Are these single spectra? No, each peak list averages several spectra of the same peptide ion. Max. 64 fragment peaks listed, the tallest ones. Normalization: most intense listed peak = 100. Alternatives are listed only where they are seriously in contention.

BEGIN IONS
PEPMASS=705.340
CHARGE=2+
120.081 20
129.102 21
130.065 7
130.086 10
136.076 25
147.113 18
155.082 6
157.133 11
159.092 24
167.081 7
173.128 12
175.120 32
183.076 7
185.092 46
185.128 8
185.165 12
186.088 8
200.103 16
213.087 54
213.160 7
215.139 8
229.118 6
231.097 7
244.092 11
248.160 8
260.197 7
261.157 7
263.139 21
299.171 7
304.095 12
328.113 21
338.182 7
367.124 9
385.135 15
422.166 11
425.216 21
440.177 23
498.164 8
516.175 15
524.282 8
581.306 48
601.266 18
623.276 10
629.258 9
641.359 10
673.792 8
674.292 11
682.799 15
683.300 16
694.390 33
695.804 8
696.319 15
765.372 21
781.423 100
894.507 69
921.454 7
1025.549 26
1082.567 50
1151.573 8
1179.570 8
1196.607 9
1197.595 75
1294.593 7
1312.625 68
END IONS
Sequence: PDN[Deamidated]GMLSLGVSYR (99%)
Modifications: deamidation on N3; Calculated monoisotopic mass: 1408.6657 Da; Bonds covered: 12 of 12; Protein: Outer membrane protein A (ompA, P0A910); Organism: Escherichia coli; Residues whose order the peaks leave open: none
Annotated peaks: {"immonium Y": 136.076, "y1": 175.120, "a2": 185.092, "b2": 213.087, "N[Deamidated]GM internal": 304.095, "b3": 328.113, "y2": 338.182, "b4-H2O": 367.124, "b4": 385.135, "y3": 425.216, "b5-H2O": 498.164, "b5": 516.175, "y4": 524.282, "y5": 581.306, "a6": 601.266, "b6": 629.258, "y6": 694.390, "y7": 781.423, "y8": 894.507, "y9": 1025.549, "y10": 1082.567, "y11": 1197.595, "y12": 1312.625}

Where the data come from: In terms of species, the sample is from Escherichia coli. Fragmentation was carried out by HCD.